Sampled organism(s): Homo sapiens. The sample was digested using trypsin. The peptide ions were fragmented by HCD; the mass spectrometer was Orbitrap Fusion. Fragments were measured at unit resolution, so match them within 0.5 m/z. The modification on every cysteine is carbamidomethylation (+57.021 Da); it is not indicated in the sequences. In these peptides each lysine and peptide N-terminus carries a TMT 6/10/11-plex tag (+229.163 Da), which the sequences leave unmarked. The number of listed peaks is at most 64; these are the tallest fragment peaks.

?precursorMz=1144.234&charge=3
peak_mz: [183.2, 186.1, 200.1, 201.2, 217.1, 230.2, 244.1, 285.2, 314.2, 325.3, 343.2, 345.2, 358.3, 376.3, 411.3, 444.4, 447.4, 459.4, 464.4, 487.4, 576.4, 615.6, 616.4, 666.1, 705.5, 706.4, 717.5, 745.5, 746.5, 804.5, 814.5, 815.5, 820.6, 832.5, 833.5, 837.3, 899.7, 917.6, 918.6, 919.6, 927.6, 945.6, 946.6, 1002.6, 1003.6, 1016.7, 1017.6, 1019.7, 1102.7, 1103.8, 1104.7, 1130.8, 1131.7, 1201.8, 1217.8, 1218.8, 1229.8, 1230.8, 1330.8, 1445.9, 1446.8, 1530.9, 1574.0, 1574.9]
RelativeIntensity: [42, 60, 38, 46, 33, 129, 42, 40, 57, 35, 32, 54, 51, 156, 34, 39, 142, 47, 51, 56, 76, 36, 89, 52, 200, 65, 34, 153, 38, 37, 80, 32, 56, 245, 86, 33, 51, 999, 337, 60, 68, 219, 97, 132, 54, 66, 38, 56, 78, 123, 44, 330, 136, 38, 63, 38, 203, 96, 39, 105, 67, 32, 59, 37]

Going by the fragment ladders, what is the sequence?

The precursor sits at m/z 1144.234 with charge 3+, so the neutral mass is 3429.680 Da.

The y ladder begins at 19.018 (water plus a proton) and is read from the C-terminus:
y1 376.3: +357.3 = K(+229.16)
y2 447.4: +71.1 = A
y3 576.4: +129.0 = E
y4 705.5: +129.1 = E
y5 820.6: +115.1 = D
y6 917.6: +97.0 = P
y7 1016.7: +99.1 = V
y8 1103.8: +87.1 = S
y9 1217.8: +114.0 = N
y ion 1530.9: +313.1 = an unread stretch
Step from the final y ion to the whole peptide (MH+): 1899.8 = an unread stretch

b ladder from the N-terminus, baseline proton = 1.007:
b1 358.3: +357.3 = Q with the terminal +229.16
b2 487.4: +129.1 = E
b3 616.4: +129.0 = E
b4 745.5: +129.1 = E
b5 832.5: +87.0 = S
b6 945.6: +113.1 = L/I
b7 1002.6: +57.0 = G
b8 1130.8: +128.2 = Q
b9 1229.8: +99.0 = V
b10 1330.8: +101.0 = T
b11 1445.9: +115.1 = D
b12 1574.0: +128.1 = Q

b 1574.0 plus y 1530.9 differs from the neutral mass plus two protons by 326.8 = an unread stretch

Combined: QEEESLGQVTDQ[326.8 Da][313.1 Da]NSVPDEEAK. These steps give only the mass of each gap. Each L may be isoleucine.

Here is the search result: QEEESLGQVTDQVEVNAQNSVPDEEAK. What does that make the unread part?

326.8 = VEV (calculated 327.179)
313.1 = NAQ (calculated 313.139)
Total: 3429.679 Da calculated, 3429.680 Da from the precursor.

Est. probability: 99%
Matched peaks:
y(6)	917.6
y(6) M+1	918.6
b(8)	1130.8
b(5)	832.5
b(6)	945.6
b(9)	1229.8
y(4)	705.5
y(1)	376.3
b(4)	745.5
y(2)	447.4
b(8) M+1	1131.7
b(7)	1002.6
y(8)	1103.8
b(11)	1445.9
b(6) M+1	946.6
b(9) M+1	1230.8
b(3)	616.4
b(5) M+1	833.5
b(5)-H2O	814.5
a(8)	1102.7
y(3)	576.4
b(6)-H2O	927.6
b(11) M+1	1446.8
y(7)	1016.7
y(4) M+1	706.4
y(9)	1217.8
b(12)	1574.0
b(2)	487.4
y(5)	820.6
b(7) M+1	1003.6
b(1)	358.3
y(6)-H2O	899.7
y(8) M+1	1104.7
b(10)	1330.8
b(4) M+1	746.5
y(9) M+1	1218.8
y(7) M+1	1017.6
b(12) M+1	1574.9
a(5)	804.5
a(4)	717.5
b(13)++	837.3
y(12)	1530.9